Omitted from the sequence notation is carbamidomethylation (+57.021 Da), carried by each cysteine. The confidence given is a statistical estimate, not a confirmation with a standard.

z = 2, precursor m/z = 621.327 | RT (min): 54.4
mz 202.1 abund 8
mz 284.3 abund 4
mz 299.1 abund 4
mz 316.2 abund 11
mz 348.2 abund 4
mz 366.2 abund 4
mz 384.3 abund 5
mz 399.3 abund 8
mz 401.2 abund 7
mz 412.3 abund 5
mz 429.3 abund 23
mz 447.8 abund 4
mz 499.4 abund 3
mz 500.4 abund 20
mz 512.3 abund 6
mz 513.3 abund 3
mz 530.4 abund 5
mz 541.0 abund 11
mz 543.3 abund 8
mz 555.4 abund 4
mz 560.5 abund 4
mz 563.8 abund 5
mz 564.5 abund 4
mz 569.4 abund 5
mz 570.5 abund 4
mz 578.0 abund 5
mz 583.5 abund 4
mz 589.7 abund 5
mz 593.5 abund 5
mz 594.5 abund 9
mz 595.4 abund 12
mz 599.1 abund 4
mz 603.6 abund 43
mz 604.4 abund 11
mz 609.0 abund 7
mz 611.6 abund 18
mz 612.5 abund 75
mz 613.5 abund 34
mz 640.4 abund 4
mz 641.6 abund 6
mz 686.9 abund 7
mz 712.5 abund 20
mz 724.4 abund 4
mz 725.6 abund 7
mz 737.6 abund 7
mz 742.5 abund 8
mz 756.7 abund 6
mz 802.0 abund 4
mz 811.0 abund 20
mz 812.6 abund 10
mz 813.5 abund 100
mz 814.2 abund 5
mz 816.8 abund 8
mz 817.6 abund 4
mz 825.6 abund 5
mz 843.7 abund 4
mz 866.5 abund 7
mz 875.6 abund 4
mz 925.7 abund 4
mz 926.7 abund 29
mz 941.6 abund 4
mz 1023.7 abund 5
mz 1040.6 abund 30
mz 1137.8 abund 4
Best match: NSNITVLTDEK(+8.01)
Match confidence: very high
Molecular formula: C45[13C]6H88N12[15N]2O21; Explained intensity: 56%; Cleavages seen: 8 of 10; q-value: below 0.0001; Residues whose order the peaks leave open: V6-L7, E10-K11
Peak annotations:
mz,ion
202.1,b2+
284.3,y2+
299.1,b3-NH3+
316.2,b3+
399.3,y3+
401.2,a4+
412.3,b4-NH3+
429.3,b4+
500.4,y4+
512.3,b5-H2O+
530.4,b5+
564.5,y10++
595.4,y5-H2O+
612.5,parent-H2O++
712.5,y6+
724.4,b7-H2O+
725.6,b7-NH3+
742.5,b7+
813.5,y7+
926.7,y8+
941.6,b9-NH3+
1023.7,y9-NH3+
1040.6,y9+

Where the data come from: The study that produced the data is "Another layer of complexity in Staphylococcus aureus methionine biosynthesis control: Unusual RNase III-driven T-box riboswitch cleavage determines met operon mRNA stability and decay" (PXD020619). Material from Staphylococcus aureus subsp. aureus str. Newman was analysed. The peptides result from digestion with trypsin. The technique used to fragment the peptides was CID. Expect fragment mass errors of up to 0.5 m/z.